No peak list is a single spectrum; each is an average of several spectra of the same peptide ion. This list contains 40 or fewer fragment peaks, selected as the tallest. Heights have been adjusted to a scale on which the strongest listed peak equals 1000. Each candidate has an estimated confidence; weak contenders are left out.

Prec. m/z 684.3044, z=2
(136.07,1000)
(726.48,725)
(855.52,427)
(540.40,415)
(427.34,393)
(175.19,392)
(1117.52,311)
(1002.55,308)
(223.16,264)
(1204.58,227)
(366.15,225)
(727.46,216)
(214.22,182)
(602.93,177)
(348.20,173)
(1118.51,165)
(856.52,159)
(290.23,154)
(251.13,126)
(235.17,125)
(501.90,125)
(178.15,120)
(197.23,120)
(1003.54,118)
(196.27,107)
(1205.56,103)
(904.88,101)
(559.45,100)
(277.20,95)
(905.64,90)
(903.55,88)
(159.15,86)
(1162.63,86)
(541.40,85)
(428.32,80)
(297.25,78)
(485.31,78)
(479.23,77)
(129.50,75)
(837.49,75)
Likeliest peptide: YSDFEWLHDR
Confidence: 0.99
Mods: none
Calculated monoisotopic mass: 1366.5942 Da
Cleavages seen: 9 of 9
Assigned peaks: imm(W) 159.15 | y1 175.19 | a2 223.16 | b2 251.13 | y2 290.23 | b3-H2O 348.20 | b3 366.15 | y3 427.34 | a4 485.31 | y7²⁺ 501.90 | y4 540.40 | y4 13C 541.40 | y8²⁺ 559.45 | y9²⁺ 602.93 | y5 726.48 | y5 13C 727.46 | y6-H2O 837.49 | y6 855.52 | y6 13C 856.52 | y7 1002.55 | y7 13C 1003.54 | y8 1117.52 | y8 13C 1118.51 | y9 1204.58 | y9 13C 1205.56

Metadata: In terms of species, the sample is from Zea mays. Fragmentation = HCD. Fragment masses are of low resolution, good to about 0.5 m/z.